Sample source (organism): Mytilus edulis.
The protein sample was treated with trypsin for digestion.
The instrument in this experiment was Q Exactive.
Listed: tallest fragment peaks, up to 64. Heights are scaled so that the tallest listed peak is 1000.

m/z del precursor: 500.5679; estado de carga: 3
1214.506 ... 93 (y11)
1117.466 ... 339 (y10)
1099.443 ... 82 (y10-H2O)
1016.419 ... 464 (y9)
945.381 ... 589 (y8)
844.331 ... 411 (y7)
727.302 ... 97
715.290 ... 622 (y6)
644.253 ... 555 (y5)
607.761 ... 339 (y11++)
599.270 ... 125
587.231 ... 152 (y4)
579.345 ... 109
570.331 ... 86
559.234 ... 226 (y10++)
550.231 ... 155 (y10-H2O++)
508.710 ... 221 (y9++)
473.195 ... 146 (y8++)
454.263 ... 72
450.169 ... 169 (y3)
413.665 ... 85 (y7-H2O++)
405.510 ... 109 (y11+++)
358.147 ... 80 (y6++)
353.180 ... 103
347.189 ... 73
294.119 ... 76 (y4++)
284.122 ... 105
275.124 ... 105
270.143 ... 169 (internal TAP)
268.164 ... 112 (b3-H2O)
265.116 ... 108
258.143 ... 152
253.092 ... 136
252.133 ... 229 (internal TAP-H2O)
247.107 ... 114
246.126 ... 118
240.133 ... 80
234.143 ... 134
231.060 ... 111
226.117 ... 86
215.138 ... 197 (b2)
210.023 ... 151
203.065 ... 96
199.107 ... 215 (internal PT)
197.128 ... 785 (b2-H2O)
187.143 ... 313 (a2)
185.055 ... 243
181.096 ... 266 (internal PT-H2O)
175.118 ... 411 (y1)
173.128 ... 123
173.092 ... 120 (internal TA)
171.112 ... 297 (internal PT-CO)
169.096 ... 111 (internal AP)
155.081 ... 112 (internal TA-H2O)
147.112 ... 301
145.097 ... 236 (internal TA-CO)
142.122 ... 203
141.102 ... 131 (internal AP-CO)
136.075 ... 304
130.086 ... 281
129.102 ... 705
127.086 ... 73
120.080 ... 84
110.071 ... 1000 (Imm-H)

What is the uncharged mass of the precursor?
1498.682 Da, found by subtracting 1.00728 from the m/z and multiplying the difference by 3.

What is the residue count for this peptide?
14 residues.

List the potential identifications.
1) ITAPTATEAGHC(cam)DR - 0.99